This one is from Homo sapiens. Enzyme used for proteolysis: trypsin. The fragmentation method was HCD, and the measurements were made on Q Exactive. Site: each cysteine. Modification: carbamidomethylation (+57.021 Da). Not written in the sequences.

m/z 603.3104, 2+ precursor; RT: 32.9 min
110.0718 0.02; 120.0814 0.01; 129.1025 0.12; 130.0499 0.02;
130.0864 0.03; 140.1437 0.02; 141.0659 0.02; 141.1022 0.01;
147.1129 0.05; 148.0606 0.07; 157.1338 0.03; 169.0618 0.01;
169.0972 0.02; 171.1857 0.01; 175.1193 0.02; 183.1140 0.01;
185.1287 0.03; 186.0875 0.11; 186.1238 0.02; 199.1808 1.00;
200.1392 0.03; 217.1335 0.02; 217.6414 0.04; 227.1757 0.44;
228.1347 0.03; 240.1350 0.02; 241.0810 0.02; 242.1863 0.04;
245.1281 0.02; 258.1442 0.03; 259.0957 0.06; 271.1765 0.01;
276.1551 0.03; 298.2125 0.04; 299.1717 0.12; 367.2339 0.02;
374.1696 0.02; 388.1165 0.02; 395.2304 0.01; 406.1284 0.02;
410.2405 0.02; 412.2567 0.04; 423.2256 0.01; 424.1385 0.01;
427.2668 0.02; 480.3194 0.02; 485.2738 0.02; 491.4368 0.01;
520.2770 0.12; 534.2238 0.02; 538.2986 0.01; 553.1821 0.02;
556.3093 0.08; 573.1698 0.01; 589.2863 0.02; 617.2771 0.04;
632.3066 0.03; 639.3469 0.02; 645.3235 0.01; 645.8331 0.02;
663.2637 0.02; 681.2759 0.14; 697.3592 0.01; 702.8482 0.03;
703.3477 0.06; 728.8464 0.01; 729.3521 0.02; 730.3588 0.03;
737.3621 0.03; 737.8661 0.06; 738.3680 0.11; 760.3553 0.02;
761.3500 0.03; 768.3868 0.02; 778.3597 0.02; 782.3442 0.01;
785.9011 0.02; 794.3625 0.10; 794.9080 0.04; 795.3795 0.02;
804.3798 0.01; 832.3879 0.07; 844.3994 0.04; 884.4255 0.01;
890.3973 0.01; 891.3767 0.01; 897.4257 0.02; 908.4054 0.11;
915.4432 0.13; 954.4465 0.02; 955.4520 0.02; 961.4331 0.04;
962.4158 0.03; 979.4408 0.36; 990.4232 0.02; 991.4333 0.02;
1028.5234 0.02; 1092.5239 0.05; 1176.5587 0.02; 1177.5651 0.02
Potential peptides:
1) LLANLKEM[+15.9949]EE, very strong
Elemental formula: C51H88N12O19S
Calculated monoisotopic mass: 1204.6009 Da
Error: +4.4 ppm
Cleavages seen: 8 of 9
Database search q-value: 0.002
Protein match: Adenylosuccinate lyase (ADSL, P30566)
Residues: 271-280
Protein's organism: Homo sapiens
Observed mass: 1204.606 Da
Termini: one end was not made by the enzyme
Residues whose order the peaks leave open: M8-E9
Annotated peaks: 130.0499 -> y1-H2O+; 148.0606 -> y1+; 157.1338 -> int(LA-CO); 185.1287 -> int(LA); 186.0875 -> int(AN); 199.1808 -> a2+; 200.1392 -> int(NL-CO); 227.1757 -> b2+; 228.1347 -> int(NL); 240.1350 -> int(KE-H2O); 242.1863 -> int(LK); 258.1442 -> int(KE); 259.0957 -> y2-H2O+; 298.2125 -> b3+; 299.1717 -> int(LAN); 395.2304 -> b4-NH3+; 406.1284 -> y3-H2O+; 412.2567 -> b4+; 424.1385 -> y3+; 427.2668 -> int(ANLK); 485.2738 -> int(NLKE); 534.2238 -> int(KEM[+15.9949]E); 553.1821 -> y4+; 617.2771 -> y5-CH4SO+; 663.2637 -> y5-H2O+; 681.2759 -> y5+; 730.3588 -> y6-CH4SO+; 794.3625 -> y6+; 890.3973 -> y7-H2O+; 891.3767 -> y7-NH3+; 908.4054 -> y7+; 915.4432 -> y8-CH4SO+; 961.4331 -> y8-H2O+; 962.4158 -> y8-NH3+; 979.4408 -> y8+; 1028.5234 -> y9-CH4SO+; 1092.5239 -> y9+